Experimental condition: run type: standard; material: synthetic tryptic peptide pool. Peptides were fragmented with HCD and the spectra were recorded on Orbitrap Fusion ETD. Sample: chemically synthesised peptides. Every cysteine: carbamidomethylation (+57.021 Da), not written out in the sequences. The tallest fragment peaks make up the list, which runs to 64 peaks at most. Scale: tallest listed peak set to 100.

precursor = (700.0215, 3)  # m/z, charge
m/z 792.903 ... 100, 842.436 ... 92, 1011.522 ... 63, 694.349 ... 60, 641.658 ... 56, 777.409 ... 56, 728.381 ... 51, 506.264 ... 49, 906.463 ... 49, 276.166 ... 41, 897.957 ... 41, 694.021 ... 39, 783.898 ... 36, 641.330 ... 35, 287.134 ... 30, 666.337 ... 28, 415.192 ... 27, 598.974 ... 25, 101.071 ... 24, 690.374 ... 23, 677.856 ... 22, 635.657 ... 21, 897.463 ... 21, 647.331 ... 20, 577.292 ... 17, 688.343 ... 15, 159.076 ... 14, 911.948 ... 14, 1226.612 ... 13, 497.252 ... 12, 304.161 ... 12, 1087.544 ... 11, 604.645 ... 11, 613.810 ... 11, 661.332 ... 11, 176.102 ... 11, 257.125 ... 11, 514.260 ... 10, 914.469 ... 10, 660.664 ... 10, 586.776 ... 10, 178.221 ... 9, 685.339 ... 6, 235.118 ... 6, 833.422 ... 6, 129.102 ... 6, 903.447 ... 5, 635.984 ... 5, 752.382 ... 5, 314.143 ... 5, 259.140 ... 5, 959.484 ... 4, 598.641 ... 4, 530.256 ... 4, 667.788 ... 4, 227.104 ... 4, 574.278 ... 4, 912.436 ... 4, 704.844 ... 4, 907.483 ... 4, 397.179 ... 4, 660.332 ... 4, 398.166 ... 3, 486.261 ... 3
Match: TGQQVETKSQPHSLATETR
Probability: 99%
Also possible: none in contention
Modified residues: none; Formula: C86H144N28O33; Monoisotopic mass: 2097.0451 Da; Mass error: -1.1 ppm; Cleavages seen: 15 of 18; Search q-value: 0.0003; Measured neutral mass: 2097.043 Da; Order not shown by the fragments: A15-E17, T18-R19
Marked peaks:
m/z 792.903 ... 100 <y14++>, 842.436 ... 92 <y15++>, 1011.522 ... 63 <y9>, 694.349 ... 60 <parent-NH3+++>, 641.658 ... 56 <none>, 777.409 ... 56 <y7>, 728.381 ... 51 <y13++>, 506.264 ... 49 <int. PHSLA>, 906.463 ... 49 <y16++>, 276.166 ... 41 <y2>, 897.957 ... 41 <y16-NH3++>, 694.021 ... 39 <parent-H2O+++>, 783.898 ... 36 <y14-H2O++>, 641.330 ... 35 <none>, 287.134 ... 30 <b3>, 666.337 ... 28 <y18+++>, 415.192 ... 27 <b4>, 598.974 ... 25 <none>, 101.071 ... 24 <imm(Q)>, 690.374 ... 23 <y6>, 677.856 ... 22 <y12++>, 635.657 ... 21 <none>, 897.463 ... 21 <none>, 647.331 ... 20 <y17+++>, 577.292 ... 17 <y5>, 688.343 ... 15 <none>, 159.076 ... 14 <b2>, 911.948 ... 14 <b17++>, 1226.612 ... 13 <y11>, 497.252 ... 12 <none>, 304.161 ... 12 <none>, 1087.544 ... 11 <b10>, 604.645 ... 11 <y16+++>, 613.810 ... 11 <y11++>, 661.332 ... 11 <b12++>, 176.102 ... 11 <none>, 257.125 ... 11 <int. QQ>, 514.260 ... 10 <b5>, 914.469 ... 10 <y8>, 660.664 ... 10 <none>, 586.776 ... 10 <none>, 178.221 ... 9 <none>, 685.339 ... 6 <none>, 235.118 ... 6 <int. PH>, 833.422 ... 6 <y15-H2O++>, 129.102 ... 6 <none>, 903.447 ... 5 <none>, 635.984 ... 5 <none>, 752.382 ... 5 <b14-H2O++>, 314.143 ... 5 <int. GQQ>, 259.140 ... 5 <a3>, 959.484 ... 4 <b9>, 598.641 ... 4 <none>, 530.256 ... 4 <none>, 667.788 ... 4 <none>, 227.104 ... 4 <none>, 574.278 ... 4 <none>, 912.436 ... 4 <b17++ 13C>, 704.844 ... 4 <b13++>, 907.483 ... 4 <none>, 397.179 ... 4 <b4-H2O>, 660.332 ... 4 <none>, 398.166 ... 3 <b4-NH3>, 486.261 ... 3 <a5>